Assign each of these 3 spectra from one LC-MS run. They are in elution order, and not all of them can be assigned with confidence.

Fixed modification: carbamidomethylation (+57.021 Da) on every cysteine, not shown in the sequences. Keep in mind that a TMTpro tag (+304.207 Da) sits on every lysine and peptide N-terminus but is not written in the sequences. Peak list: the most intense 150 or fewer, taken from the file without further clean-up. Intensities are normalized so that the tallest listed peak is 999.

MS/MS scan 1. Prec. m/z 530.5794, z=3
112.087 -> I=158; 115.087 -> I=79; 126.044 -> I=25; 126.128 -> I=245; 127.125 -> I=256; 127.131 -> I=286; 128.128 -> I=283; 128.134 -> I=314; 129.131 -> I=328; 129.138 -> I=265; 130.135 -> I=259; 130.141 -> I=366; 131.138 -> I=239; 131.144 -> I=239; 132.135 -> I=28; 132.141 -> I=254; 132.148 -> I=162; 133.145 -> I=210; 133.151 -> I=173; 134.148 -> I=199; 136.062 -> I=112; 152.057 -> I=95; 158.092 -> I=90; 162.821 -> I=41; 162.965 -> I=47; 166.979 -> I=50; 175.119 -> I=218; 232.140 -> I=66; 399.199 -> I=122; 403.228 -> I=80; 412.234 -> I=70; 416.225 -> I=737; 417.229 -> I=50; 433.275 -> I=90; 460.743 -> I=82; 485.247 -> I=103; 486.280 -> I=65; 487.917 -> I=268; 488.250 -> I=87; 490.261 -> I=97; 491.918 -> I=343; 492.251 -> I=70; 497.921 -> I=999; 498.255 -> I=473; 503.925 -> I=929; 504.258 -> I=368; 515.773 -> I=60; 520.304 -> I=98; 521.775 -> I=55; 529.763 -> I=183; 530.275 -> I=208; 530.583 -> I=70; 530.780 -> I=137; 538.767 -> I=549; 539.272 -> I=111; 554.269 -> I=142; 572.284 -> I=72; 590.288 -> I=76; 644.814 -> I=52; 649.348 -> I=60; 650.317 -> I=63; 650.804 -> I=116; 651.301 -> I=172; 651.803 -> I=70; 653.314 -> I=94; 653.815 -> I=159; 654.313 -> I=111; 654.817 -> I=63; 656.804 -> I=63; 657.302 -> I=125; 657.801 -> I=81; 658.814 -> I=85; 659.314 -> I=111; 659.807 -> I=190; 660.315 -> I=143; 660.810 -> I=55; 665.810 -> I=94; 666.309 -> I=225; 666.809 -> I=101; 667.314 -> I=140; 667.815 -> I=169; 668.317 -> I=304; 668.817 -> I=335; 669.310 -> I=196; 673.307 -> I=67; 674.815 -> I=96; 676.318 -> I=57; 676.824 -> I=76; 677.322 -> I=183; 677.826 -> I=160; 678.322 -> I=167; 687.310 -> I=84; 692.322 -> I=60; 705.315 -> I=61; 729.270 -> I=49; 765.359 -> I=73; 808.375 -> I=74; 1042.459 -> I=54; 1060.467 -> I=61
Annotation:
mz,ion
175.12,y_1 +R
232.14,y_2 +G
416.23,y_4 +PS
433.28,b_1 +Q
520.30,b_2 +S
649.35,b_3 +E
403.23,b_4++ +R
460.74,b_5++ +D
158.09,y_1-NH3
399.20,y_4-NH3
485.25,y_5-H3PO4
572.28,y_6-H3PO4
687.31,y_7-H3PO4
538.77,b_7-H3PO4++
497.92,parent-H3PO4+++
530.58,parent+++
112.09,imm. R-NH3
126.13,tag reporter
127.13,tag reporter
127.13,tag reporter
128.13,tag reporter
128.13,tag reporter
129.13,tag reporter
129.14,tag reporter
130.14,tag reporter
130.14,tag reporter
131.14,tag reporter
131.14,tag reporter
132.14,tag reporter
132.14,tag reporter
132.15,tag reporter
133.15,tag reporter
133.15,tag reporter
134.15,tag reporter
417.23,y_4 iso1
498.26,parent-H3PO4+++ iso1
539.27,b_7-H3PO4++ iso1
Possible peptides:
- QSERDSS(+79.97)PSGR (confidence 0.98)
Bonds covered: 8 of 10
Stretches of unproven order: S6-S7, P8-S9

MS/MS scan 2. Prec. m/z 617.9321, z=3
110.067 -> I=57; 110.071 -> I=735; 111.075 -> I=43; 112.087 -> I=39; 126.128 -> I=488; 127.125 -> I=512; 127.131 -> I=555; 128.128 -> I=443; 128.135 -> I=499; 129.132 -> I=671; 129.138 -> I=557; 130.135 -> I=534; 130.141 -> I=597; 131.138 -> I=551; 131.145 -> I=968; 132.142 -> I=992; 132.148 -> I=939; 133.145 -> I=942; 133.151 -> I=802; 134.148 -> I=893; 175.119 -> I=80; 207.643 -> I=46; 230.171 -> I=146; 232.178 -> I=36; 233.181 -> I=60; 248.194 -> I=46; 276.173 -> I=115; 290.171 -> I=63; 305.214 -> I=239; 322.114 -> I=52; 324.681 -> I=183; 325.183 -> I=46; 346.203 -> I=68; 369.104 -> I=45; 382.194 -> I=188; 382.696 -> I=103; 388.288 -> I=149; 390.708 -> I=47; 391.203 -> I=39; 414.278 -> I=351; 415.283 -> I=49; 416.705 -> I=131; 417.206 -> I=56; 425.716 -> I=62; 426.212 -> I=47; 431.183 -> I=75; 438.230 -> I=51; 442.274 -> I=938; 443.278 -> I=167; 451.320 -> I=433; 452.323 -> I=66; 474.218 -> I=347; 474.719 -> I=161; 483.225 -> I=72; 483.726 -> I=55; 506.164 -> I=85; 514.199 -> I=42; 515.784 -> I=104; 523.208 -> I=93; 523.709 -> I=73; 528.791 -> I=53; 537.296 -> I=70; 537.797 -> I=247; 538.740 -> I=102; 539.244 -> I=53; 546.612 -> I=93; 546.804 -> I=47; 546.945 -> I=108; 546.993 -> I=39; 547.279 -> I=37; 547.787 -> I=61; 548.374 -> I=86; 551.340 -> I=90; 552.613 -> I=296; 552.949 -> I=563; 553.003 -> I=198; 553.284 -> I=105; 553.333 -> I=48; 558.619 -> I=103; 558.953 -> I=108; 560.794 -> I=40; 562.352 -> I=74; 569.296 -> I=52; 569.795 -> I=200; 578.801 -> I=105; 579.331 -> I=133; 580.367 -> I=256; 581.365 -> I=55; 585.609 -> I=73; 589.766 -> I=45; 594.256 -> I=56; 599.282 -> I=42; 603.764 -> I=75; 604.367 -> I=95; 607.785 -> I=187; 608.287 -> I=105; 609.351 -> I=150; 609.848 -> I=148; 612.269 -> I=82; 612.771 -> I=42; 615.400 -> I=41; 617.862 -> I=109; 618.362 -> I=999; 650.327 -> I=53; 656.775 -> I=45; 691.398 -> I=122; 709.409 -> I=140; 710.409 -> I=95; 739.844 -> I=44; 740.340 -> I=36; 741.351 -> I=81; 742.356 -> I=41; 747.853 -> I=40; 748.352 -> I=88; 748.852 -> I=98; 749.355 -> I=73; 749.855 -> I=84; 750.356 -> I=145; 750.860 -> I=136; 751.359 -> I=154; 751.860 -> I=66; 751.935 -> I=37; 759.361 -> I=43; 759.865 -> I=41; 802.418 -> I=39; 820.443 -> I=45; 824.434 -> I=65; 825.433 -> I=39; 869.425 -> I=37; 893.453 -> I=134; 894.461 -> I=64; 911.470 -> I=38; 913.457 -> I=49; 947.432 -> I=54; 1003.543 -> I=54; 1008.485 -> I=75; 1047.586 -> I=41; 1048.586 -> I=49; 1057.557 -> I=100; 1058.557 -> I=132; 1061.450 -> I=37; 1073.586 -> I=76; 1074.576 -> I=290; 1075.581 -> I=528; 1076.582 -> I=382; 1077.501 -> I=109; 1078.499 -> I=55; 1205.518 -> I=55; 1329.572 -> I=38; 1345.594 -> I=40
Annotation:
mz,ion
451.32,y_1 +K
580.37,y_2 +E
709.41,y_3 +E
824.43,y_4 +D
442.27,b_1 +H
579.33,b_2 +H
290.17,b_2++
431.18,b_4++ +S(+79.97)D
562.35,y_2-H2O
691.40,y_3-H2O
346.20,y_3-H2O++
893.45,y_5-H3PO4
1008.49,y_6-H3PO4
656.78,y_8-H3PO4++
324.68,b_3-H3PO4++
382.19,b_4-H3PO4++
523.21,b_6-H3PO4++
414.28,a_1
551.34,a_2
110.07,imm. H
305.21,whole tag
126.13,tag reporter
127.13,tag reporter
127.13,tag reporter
128.13,tag reporter
128.14,tag reporter
129.13,tag reporter
129.14,tag reporter
130.14,tag reporter
130.14,tag reporter
131.14,tag reporter
131.15,tag reporter
132.14,tag reporter
132.15,tag reporter
133.15,tag reporter
133.15,tag reporter
134.15,tag reporter
111.08,imm. H iso1
325.18,b_3-H3PO4++ iso1
382.70,b_4-H3PO4++ iso1
415.28,a_1 iso1
443.28,b_1 iso1
452.32,y_1 iso1
523.71,b_6-H3PO4++ iso1
581.37,y_2 iso1
710.41,y_3 iso1
825.43,y_4 iso1
894.46,y_5-H3PO4 iso1
Possible peptides:
- HHS(+79.97)DS(+79.97)DEEK (confidence 0.99)
Bonds covered: 7 of 8
Stretches of unproven order: S3-D4

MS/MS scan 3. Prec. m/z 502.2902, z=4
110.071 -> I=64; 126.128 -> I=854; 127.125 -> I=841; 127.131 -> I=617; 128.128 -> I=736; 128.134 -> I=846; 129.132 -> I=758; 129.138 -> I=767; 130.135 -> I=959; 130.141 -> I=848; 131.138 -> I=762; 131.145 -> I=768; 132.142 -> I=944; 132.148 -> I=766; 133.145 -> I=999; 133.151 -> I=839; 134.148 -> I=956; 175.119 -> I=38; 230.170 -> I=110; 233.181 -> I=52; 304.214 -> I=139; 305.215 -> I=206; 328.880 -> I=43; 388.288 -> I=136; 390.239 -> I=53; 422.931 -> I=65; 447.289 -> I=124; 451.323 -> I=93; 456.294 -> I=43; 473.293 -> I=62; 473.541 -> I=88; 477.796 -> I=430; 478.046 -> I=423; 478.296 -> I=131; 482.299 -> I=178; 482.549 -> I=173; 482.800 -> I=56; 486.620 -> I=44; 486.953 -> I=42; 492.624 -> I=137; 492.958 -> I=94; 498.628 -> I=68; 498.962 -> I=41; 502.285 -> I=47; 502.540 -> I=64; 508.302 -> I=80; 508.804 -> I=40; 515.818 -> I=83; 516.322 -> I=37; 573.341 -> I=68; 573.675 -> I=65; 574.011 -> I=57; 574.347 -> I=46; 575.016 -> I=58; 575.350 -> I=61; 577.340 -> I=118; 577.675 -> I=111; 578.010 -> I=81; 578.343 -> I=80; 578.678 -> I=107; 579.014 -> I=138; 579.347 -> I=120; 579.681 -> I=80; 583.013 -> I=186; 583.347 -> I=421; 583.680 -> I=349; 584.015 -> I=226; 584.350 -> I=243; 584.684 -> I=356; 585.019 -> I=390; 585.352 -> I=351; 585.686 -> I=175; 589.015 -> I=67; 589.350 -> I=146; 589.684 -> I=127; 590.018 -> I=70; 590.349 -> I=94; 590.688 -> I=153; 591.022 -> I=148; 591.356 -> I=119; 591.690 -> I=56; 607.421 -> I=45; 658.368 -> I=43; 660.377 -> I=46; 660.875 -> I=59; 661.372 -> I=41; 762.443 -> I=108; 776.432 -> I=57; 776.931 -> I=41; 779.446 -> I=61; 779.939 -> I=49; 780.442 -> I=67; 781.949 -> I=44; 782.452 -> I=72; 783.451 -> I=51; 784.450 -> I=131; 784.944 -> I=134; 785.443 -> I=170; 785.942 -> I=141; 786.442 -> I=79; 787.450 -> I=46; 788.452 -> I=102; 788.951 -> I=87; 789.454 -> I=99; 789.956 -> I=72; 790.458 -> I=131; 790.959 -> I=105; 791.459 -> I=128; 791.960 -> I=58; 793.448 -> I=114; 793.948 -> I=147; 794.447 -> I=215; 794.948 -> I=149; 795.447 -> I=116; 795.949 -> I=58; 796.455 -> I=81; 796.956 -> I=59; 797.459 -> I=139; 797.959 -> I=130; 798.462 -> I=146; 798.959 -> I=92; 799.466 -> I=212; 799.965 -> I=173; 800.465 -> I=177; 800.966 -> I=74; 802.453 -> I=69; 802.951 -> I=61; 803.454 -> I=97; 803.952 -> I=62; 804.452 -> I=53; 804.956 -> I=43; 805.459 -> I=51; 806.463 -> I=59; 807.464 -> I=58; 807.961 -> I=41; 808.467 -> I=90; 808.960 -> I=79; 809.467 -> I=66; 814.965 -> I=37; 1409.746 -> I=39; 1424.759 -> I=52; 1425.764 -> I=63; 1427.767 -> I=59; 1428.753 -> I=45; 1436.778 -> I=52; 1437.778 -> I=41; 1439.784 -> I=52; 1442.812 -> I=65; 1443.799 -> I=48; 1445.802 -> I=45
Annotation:
mz,ion
451.32,y_1 +K
607.42,y_2 +R
304.21,y_2++
390.24,y_4++ +GD
508.30,y_6++ +HV
762.44,y_4-NH3
447.29,b_3-H3PO4++
515.82,b_4-H3PO4++
477.80,parent-H3PO4++++
110.07,imm. H
305.22,whole tag
126.13,tag reporter
127.13,tag reporter
127.13,tag reporter
128.13,tag reporter
128.13,tag reporter
129.13,tag reporter
129.14,tag reporter
130.14,tag reporter
130.14,tag reporter
131.14,tag reporter
131.15,tag reporter
132.14,tag reporter
132.15,tag reporter
133.15,tag reporter
133.15,tag reporter
134.15,tag reporter
478.05,parent-H3PO4++++ iso1
478.30,parent-H3PO4++++ iso2
508.80,y_6++ iso1
516.32,b_4-H3PO4++ iso1
Possible peptides:
- KSS(+79.97)HVGDRK (confidence 0.75)
- KS(+79.97)SHVGDRK (confidence 0.25)

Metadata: Material from Homo sapiens was analysed. Digestion of the proteins employed trypsin. Acquisition: HCD on Orbitrap Exploris 480.